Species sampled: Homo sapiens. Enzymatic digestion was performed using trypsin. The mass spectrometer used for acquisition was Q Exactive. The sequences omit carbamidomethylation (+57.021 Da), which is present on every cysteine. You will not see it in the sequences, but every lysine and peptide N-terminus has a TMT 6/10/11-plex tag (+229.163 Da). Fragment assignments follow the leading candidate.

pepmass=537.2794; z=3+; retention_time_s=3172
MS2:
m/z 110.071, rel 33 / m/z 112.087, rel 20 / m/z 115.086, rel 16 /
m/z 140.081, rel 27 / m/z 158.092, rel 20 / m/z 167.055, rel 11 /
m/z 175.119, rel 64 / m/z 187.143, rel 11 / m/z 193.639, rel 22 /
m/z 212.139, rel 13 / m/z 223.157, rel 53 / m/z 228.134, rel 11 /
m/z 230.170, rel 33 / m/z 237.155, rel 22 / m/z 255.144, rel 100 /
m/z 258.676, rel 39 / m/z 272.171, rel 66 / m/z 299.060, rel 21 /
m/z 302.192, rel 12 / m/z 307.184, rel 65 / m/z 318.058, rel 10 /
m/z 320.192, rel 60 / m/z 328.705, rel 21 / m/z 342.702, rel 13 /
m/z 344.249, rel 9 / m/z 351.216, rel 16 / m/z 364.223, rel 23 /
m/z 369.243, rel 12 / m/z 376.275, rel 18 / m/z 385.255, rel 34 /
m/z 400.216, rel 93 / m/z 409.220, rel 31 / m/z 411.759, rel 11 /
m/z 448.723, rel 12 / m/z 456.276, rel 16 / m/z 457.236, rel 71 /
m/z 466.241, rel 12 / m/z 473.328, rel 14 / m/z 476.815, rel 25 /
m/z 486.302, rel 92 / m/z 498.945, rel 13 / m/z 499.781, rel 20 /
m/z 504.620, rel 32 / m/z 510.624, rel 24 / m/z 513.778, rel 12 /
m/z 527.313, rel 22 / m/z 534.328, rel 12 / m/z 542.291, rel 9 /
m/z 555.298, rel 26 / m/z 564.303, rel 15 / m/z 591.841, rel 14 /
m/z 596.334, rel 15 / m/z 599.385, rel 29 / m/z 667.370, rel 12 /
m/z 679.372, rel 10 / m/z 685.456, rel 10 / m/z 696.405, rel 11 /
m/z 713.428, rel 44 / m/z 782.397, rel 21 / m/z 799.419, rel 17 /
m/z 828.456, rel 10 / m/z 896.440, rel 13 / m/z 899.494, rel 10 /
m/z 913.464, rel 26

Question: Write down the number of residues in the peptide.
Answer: Length: 12 residues.

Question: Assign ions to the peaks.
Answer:
y1: 175.119
y2: 272.171
y3: 385.255
y4: 486.302
y5: 599.385
y6: 713.428
y7: 828.456
y8: 899.494
b1++: 193.639
b2++: 237.155
y1-NH3: 158.092
y2-NH3: 255.144
y6-NH3: 696.405
b2-NH3: 456.276
b3-NH3: 527.313
b4-H3PO4++: 307.184
b5-H3PO4++: 342.702
b6-H3PO4: 799.419
b6-H3PO4++: 400.216
b7-H3PO4: 913.464
b7-H3PO4++: 457.236
b8-H3PO4++: 513.778
b9-H3PO4++: 564.303
parent-H3PO4+++: 504.620
int(NL): 228.134
R-NH3 immonium: 112.087
tag ion: 230.170

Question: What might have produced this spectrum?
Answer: {"RSAS[+79.9663]ADNLTLPR": "99%"}

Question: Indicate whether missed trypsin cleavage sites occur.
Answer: 1 missed, following R1.

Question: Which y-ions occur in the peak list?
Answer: y1, y2, y3, y4, y5, y6, y7 and y8.

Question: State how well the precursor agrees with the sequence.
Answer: m/z (calc) = 537.2802; error = -1.5 ppm.

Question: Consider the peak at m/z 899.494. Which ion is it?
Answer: m/z 899.494 is labelled y8, which refers to the last 8 residues (ADNLTLPR), charge 1+.